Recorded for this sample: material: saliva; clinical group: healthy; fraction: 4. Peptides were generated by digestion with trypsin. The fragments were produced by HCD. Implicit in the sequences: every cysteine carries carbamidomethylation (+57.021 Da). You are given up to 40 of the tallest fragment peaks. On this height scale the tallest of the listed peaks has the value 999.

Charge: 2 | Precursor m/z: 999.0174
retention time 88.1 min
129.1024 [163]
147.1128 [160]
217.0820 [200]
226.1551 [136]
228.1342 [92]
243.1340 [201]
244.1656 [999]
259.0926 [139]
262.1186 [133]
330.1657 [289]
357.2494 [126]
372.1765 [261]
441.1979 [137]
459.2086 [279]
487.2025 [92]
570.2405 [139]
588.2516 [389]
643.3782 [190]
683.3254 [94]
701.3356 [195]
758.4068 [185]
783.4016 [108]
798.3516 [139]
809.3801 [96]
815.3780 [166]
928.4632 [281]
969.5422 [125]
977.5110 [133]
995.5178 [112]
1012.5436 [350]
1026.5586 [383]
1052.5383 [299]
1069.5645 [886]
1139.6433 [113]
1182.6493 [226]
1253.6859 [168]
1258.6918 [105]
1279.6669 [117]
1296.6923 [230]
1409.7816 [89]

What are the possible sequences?
  TDLEELNLGPR[Deamidated]DANTLPK (confidence 95%)

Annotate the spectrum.
129.1024	y1-H2O
147.1128	y1
217.0820	b2
226.1551	y2-H2O
228.1342	int LN
243.1340	int LE
244.1656	y2
259.0926	int EE
330.1657	b3
357.2494	y3
372.1765	int LEE
441.1979	b4-H2O
459.2086	b4
487.2025	int DLEE
570.2405	b5-H2O
588.2516	b5
643.3782	y6
683.3254	b6-H2O
701.3356	b6
758.4068	y7
798.3516	b7-NH3
815.3780	b7
928.4632	b8
995.5178	y9-NH3
1012.5436	y9
1052.5383	y10-NH3
1069.5645	y10
1182.6493	y11
1279.6669	y12-NH3
1296.6923	y12
1409.7816	y13